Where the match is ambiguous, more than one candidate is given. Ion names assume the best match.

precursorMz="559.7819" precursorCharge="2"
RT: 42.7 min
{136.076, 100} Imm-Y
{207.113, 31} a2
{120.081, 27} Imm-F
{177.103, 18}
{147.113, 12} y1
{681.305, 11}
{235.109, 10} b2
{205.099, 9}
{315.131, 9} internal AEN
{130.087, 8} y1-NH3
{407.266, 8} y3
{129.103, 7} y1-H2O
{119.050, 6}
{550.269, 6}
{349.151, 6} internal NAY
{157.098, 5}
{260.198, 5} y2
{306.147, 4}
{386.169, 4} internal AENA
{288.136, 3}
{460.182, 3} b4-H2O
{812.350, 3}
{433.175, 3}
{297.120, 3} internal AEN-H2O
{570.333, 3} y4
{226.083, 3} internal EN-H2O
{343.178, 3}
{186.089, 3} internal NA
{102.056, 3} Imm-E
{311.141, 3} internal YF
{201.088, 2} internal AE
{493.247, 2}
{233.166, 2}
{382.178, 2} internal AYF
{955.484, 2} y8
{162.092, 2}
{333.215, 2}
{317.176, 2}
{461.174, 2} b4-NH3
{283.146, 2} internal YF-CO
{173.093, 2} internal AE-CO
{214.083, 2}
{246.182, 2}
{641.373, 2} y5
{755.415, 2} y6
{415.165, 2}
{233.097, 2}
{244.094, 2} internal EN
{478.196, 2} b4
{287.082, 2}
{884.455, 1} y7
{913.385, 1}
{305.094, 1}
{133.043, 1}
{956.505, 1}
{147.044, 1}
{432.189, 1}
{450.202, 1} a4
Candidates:
#1 YAENAYFIK	0.99
PTMs: none | Formula: C54H75N11O15 | Calculated mass: 1117.5444 Da | Error: +4.3 ppm | Intensity explained: 73%
Likely co-fragmented peptide: GFTMMGC[Carbamidomethyl]SVK [z=2] - 205.099 b2, 246.182 y2, 306.147 b3, 333.215 y3, 493.247 y4, 550.269 y5, 681.305 y6, 812.350 y7

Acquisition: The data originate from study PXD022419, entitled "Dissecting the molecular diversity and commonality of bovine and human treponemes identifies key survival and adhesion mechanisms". Experimental condition: material: cell pellet. Digestion of the proteins employed trypsin. The instrument used was Q Exactive.